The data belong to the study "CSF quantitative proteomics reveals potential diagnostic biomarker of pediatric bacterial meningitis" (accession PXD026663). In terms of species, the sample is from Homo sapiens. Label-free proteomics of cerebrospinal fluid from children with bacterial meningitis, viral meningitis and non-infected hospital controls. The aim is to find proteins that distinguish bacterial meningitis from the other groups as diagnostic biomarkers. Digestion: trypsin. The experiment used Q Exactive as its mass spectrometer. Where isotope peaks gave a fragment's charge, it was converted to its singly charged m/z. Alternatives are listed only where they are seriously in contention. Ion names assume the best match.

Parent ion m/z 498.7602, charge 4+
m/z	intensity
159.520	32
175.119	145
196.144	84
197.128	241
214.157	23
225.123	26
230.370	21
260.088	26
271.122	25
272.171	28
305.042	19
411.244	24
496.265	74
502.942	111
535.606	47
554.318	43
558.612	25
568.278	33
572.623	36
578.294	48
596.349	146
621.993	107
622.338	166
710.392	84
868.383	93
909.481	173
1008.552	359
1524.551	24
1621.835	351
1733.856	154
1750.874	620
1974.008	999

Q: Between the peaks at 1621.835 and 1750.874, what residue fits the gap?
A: The gap amounts to 129.039; the matching residue is glutamate (E) at residue mass 129.043.

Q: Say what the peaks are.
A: 175.12 (y1) | 214.16 (a2) | 225.12 (b2-NH3) | 411.24 (y3) | 496.27 (y8-NH3 2+) | 502.94 (y12 3+) | 554.32 (y9 2+) | 621.99 (y15 3+) | 622.34 (y5) | 868.38 (b7-NH3) | 909.48 (y7) | 1008.55 (y8) | 1621.84 (y13) | 1733.86 (y14-NH3) | 1750.87 (y14)

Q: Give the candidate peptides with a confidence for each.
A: QLEDRENVVMRPNHVR
Confidence in the match: 0.99

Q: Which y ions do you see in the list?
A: y1, y3, y5, y7, y8, y9, y12, y13, y14 and y15.

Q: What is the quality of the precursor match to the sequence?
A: The calculated m/z comes out at 498.7603, for an error of -0.1 ppm.

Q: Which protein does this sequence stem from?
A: WAP, Kazal, immunoglobulin, Kunitz and NTR domain-containing protein 2 (WFIKKN2, Q8TEU8), residues 246 to 261.

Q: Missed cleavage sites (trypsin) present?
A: n = 1; after R5.